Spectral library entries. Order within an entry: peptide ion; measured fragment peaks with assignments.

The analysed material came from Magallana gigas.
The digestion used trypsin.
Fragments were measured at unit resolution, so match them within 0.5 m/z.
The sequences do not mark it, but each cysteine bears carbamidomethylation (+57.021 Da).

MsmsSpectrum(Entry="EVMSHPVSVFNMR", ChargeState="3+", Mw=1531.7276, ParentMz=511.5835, masses=[199.2, 227.2, 284.3, 333.7, 342.2, 360.4, 377.4, 381.7, 407.8, 409.3, 416.4, 420.3, 425.4, 430.7, 435.8, 460.8, 465.9, 468.3, 474.9, 476.0, 477.6, 481.3, 485.5, 490.5, 491.3, 493.3, 494.2, 499.8, 500.7, 502.2, 503.0, 504.0, 505.1, 505.9, 548.4, 563.0, 567.3, 568.3, 579.4, 583.8, 587.5, 588.4, 592.1, 605.5, 616.2, 621.5, 631.5, 645.2, 653.0, 654.5, 656.7, 666.1, 674.4, 702.0, 711.0, 715.8, 753.4, 762.4, 821.5, 831.4, 849.4, 875.0, 948.4, 949.5], heights=[6, 6, 15, 6, 8, 5, 8, 7, 7, 6, 6, 14, 9, 9, 27, 5, 40, 7, 19, 6, 13, 6, 6, 5, 9, 5, 11, 65, 5, 12, 36, 5, 7, 6, 12, 5, 51, 12, 5, 16, 55, 7, 8, 5, 5, 11, 5, 4, 32, 100, 5, 9, 8, 13, 8, 6, 8, 11, 7, 7, 9, 8, 11, 6], label=["", "", "y(4)(2+)", "", "b(3)-H2O", "", "y(6)(2+)", "", "", "", "", "y(3)", "b(8)-H2O(2+)", "", "y(11)(3+)", "", "", "", "", "", "", "", "", "", "", "", "", "", "", "", "", "", "", "", "b(10)-H2O(2+)", "", "y(4)", "y(4) iso1", "", "", "y(10)(2+)", "", "", "", "", "", "", "", "y(11)(2+)", "", "", "y(5)", "", "", "", "", "y(6)", "b(7)-H2O", "", "", "b(8)-H2O", "", "b(9)-H2O", ""])
Est. probability: 99%

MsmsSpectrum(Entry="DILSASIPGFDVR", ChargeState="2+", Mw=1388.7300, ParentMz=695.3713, masses=[274.2, 342.3, 369.2, 389.3, 411.3, 417.2, 429.3, 456.2, 482.3, 500.2, 503.2, 524.3, 551.2, 555.3, 569.2, 581.3, 587.3, 593.2, 602.4, 603.3, 611.4, 631.3, 636.3, 637.5, 645.5, 650.3, 651.4, 654.3, 660.4, 664.3, 665.3, 672.4, 673.3, 674.5, 676.4, 677.4, 678.3, 679.5, 680.6, 681.8, 682.5, 683.7, 685.6, 686.5, 690.3, 700.3, 732.7, 742.0, 763.4, 775.8, 776.5, 803.4, 832.4, 834.3, 835.3, 849.7, 860.3, 890.5, 891.5, 933.3, 934.6, 961.4, 1011.5, 1048.5], heights=[55, 6, 6, 7, 8, 5, 5, 6, 15, 8, 6, 17, 12, 7, 18, 19, 17, 27, 9, 6, 7, 5, 7, 6, 8, 10, 8, 9, 7, 100, 11, 18, 14, 7, 6, 29, 9, 7, 5, 8, 50, 31, 15, 36, 37, 8, 10, 24, 6, 10, 7, 26, 6, 22, 8, 8, 6, 50, 7, 7, 6, 15, 6, 20], label=["y(2)", "b(3)", "", "y(3)", "b(4)-H2O", "", "b(4)", "", "b(5)-H2O", "b(5)", "", "", "", "", "b(6)-H2O", "y(11)(2+)", "b(6)", "y(5)", "", "", "", "", "", "", "", "", "", "", "", "", "", "a(7) or y(6)-H2O", "", "", "", "", "", "", "", "", "", "", "", "p-H2O(2+)", "y(6)", "b(7)", "", "", "", "", "", "y(7)", "", "", "", "", "", "y(8)", "y(8) iso1", "", "", "y(9)", "", "y(10)"])
Est. probability: 99%